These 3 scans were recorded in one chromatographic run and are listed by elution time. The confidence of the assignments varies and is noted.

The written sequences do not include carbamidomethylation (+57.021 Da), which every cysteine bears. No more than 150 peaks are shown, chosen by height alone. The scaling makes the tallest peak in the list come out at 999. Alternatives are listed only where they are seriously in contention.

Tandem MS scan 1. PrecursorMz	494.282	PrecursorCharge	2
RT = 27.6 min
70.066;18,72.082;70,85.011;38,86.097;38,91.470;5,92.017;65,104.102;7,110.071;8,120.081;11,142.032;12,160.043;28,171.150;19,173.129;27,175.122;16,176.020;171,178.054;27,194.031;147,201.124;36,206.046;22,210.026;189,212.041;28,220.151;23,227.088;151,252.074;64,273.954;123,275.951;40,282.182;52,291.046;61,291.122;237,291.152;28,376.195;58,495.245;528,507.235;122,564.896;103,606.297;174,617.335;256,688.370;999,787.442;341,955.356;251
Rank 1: LSVAQINSR
Est. probability: 98%
Molecular formula: C41H74N14O14 | Monoisotopic mass: 986.5509 Da | Cleavages seen: 5 of 8
Peak identities: y6 688.370, y7 787.442, y5 617.335, imm(V) 72.082, y3 376.195, b3-H2O 282.182, imm(L/I) 86.097, b2 201.124, a2 173.129, y1 175.122

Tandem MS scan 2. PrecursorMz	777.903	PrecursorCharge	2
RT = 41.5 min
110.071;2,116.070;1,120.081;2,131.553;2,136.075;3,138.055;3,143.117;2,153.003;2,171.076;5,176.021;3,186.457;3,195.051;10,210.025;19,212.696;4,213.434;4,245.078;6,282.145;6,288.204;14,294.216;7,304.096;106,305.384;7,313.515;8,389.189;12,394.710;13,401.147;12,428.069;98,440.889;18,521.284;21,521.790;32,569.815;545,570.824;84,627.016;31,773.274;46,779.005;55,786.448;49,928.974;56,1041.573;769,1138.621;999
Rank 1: MGDLPPSAGAQLEIR
Est. probability: 90%
Molecular formula: C66H111N19O22S | Monoisotopic mass: 1553.7872 Da | Cleavages seen: 5 of 14
Peak identities: y11 1138.621, y10 1041.573, y11++ 569.815, b3 304.096, y7 786.448, y10++ 521.284, y2 288.204, int(PPS) 282.145

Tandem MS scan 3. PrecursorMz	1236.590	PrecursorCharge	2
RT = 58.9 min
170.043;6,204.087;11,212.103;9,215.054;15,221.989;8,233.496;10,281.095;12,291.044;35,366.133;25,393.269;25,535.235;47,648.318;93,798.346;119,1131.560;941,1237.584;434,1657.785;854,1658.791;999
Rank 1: GFEGGGPNVPSNIDPWSIIGDESK
Est. probability: 60%
Peak identities: y15 iso1 1658.791, y10 1131.560, y15 1657.785, b9-NH3 798.346, y6 648.318, y5 535.235, int(PN) 212.103

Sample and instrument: Protease for the digest: trypsin. Instrument for these spectra: Q Exactive.